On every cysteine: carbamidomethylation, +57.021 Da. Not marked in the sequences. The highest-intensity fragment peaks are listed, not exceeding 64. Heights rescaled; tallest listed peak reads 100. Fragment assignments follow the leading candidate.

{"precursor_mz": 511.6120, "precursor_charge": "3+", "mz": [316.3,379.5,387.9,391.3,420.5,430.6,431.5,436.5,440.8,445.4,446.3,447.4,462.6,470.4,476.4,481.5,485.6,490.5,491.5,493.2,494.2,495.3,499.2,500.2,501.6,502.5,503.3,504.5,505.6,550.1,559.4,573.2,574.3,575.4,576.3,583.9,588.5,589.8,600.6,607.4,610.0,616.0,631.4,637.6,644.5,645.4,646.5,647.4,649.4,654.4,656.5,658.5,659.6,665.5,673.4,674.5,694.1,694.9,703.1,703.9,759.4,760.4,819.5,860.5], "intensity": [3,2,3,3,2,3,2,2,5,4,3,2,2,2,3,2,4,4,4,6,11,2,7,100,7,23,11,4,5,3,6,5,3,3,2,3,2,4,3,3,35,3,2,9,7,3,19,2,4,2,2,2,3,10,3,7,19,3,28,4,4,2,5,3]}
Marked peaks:
mz,ion
502.5,y5+
637.6,y12-H2O++
644.5,y7+
645.4,y7+ isotope
646.5,y12++
665.5,b12++
673.4,b5+
694.1,b13++ or y13-H2O++
703.1,y13++
759.4,y8+
760.4,y8+ isotope
860.5,y9+
Possible identities: {"KIFFHTDAAQAVGK": "99%"}
Error: -0.4 ppm; Share of listed intensity explained: 29%; Backbone bonds with an ion: 7 of 13; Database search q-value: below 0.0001; Measured neutral mass: 1531.814 Da; Order not fixed by the main ion series: F3-H5, Q10-V12, G13-K14

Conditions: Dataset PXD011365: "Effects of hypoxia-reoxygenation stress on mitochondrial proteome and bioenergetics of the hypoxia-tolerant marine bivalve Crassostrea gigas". Biological source: Magallana gigas. Conditions of this sample: material: gill mitochondria; extract: phosphoprotein-enriched mitochondrial proteins. The enzyme used for digestion was trypsin. Expect fragment mass errors of up to 0.5 m/z.